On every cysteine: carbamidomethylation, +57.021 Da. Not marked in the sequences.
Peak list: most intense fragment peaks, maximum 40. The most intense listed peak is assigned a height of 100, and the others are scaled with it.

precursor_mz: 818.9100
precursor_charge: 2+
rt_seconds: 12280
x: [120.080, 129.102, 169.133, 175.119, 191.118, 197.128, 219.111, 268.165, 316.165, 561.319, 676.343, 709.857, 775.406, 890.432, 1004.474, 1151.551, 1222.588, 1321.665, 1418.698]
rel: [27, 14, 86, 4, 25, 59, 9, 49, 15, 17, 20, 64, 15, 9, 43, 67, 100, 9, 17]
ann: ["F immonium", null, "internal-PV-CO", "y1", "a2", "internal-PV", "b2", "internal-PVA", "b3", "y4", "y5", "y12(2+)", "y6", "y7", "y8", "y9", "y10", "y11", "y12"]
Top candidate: AFPVAFNDVDLCLR
Certainty: confident
PTMs: only the fixed ones | Intensity explained: 98% | Bonds covered: 10 of 13 | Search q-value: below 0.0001 | Taxon: Pseudomonas putida

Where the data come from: Sample: Pseudomonas putida KT2440. The sample: strain: PaW85 (KT2440 isogenic); material: whole cells; genotype: wild type; medium: M9 glucose + casamino acids; time: mid-log phase. Enzymatic digestion was performed using trypsin. The data come from LTQ Orbitrap XL.